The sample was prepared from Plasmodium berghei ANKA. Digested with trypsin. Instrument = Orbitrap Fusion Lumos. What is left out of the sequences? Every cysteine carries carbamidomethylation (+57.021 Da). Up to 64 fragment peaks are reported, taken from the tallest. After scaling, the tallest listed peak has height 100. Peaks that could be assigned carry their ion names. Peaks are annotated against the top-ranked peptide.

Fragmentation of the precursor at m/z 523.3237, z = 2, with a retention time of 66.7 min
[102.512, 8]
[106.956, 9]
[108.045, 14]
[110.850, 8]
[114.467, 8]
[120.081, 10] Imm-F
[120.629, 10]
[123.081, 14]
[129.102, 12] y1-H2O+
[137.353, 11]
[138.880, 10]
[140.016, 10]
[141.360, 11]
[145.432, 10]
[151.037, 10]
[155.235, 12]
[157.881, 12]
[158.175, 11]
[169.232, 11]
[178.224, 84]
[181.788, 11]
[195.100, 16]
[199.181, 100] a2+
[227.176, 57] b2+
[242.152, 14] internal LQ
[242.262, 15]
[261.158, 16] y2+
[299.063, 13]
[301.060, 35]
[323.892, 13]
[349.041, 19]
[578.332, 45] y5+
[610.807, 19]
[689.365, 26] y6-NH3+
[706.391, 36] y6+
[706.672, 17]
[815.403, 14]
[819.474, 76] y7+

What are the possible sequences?
  LLLQGFLNK (0.99)

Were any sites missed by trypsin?
Count: 0.

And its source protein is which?
DNA polymerase (PBANKA_0613200, A0A509AH41), residues 661 to 669.

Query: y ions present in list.
y2, y5, y6 and y7.

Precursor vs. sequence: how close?
Error -0.3 ppm vs. calculated m/z 523.3239.